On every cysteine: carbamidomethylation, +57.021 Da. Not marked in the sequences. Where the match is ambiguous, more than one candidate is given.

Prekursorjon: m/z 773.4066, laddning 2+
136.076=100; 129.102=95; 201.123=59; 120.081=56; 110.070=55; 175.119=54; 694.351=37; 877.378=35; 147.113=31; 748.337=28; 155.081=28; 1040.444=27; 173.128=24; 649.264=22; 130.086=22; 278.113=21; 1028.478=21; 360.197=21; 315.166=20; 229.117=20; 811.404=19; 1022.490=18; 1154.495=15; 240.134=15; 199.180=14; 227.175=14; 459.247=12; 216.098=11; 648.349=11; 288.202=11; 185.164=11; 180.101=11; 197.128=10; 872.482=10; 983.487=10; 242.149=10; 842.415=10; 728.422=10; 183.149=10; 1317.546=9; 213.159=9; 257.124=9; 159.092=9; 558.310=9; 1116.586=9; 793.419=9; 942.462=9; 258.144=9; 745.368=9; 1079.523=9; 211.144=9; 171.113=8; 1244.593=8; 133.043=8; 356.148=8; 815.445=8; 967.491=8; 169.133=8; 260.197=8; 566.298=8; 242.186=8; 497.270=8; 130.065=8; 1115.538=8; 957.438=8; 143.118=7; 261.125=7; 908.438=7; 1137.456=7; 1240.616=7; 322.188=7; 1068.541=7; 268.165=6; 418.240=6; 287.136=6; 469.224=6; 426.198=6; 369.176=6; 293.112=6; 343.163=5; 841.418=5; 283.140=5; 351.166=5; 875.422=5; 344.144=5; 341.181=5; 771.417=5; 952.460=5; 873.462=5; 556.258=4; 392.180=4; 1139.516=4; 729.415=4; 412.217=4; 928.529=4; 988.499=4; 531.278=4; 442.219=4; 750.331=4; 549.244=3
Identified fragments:
y1 +K 147.113
y2 +I 260.197
y6 728.422
y7 +S 815.445
y8 +L 928.529
b2 +LK 242.186
y1-H2O 129.102
y1-NH3 130.086
Ranked matches: {"LKM[Oxidation]NDLSPEELIK": 0.90}
Modified residues: oxidation on M3 | Monoisotopic mass: 1544.8120 Da | Matched intensity: 13% | Bond coverage: 6 of 12 | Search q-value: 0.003 | Neutral mass: 1544.799 Da
Likely also present: DLYNYEVCEGQR, charge 2, m/z 773.34; its peaks: y1 175.119, b2 229.117, y3 360.197, b3 392.180, y6 748.337, y7 877.378, y8 1040.444, y10 1317.546

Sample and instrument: The sample analysed here came from Schistosoma mansoni. Sample conditions: material: male posterior third (back end); time: adult, 45 days after mouse infection; sex: male. Protease used: trypsin.